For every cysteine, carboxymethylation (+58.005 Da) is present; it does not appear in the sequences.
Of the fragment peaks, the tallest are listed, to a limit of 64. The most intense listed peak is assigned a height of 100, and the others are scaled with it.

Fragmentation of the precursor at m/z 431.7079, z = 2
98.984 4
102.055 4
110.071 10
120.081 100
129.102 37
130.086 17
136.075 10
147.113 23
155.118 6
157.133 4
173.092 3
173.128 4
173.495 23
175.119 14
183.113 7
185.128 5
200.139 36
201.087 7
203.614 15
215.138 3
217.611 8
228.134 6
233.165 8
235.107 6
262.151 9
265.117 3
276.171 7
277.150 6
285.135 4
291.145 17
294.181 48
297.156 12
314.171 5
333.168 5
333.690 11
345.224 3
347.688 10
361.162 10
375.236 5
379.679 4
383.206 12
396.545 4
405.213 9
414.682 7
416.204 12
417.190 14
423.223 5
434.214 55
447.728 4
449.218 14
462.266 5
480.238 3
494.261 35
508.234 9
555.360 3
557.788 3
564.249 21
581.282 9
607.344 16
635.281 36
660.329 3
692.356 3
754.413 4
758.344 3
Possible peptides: {"NLADCLR": 0.98}
Modifications: only the fixed ones
Cleavages seen: 4 of 6
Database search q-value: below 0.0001
Stretches of unproven order: N1-L2, C5-L6
Annotated peaks:
98.984 4 n/a
102.055 4 n/a
110.071 10 n/a
120.081 100 n/a
129.102 37 n/a
130.086 17 n/a
136.075 10 n/a
147.113 23 n/a
155.118 6 n/a
157.133 4 n/a
173.092 3 n/a
173.128 4 n/a
173.495 23 n/a
175.119 14 y1
183.113 7 n/a
185.128 5 n/a
200.139 36 a2
201.087 7 n/a
203.614 15 n/a
215.138 3 n/a
217.611 8 n/a
228.134 6 b2
233.165 8 n/a
235.107 6 n/a
262.151 9 n/a
265.117 3 n/a
276.171 7 n/a
277.150 6 n/a
285.135 4 n/a
291.145 17 n/a
294.181 48 n/a
297.156 12 n/a
314.171 5 n/a
333.168 5 n/a
333.690 11 n/a
345.224 3 n/a
347.688 10 n/a
361.162 10 n/a
375.236 5 n/a
379.679 4 n/a
383.206 12 n/a
396.545 4 n/a
405.213 9 n/a
414.682 7 n/a
416.204 12 n/a
417.190 14 n/a
423.223 5 n/a
434.214 55 n/a
447.728 4 n/a
449.218 14 y3
462.266 5 n/a
480.238 3 n/a
494.261 35 n/a
508.234 9 n/a
555.360 3 n/a
557.788 3 n/a
564.249 21 y4
581.282 9 n/a
607.344 16 n/a
635.281 36 y5
660.329 3 n/a
692.356 3 n/a
754.413 4 n/a
758.344 3 n/a

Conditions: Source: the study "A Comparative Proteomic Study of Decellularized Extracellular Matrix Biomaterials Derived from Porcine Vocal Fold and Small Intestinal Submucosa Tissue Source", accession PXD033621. The sample was obtained from Sus scrofa. The study compares the proteomes of decellularized extracellular matrix (dECM) biomaterials from two porcine tissue sources. Native vocal fold tissue, vocal fold dECM, and a commercial small intestinal submucosa dECM were each analysed in six runs. The protease used was trypsin. Source instrument: Orbitrap Fusion.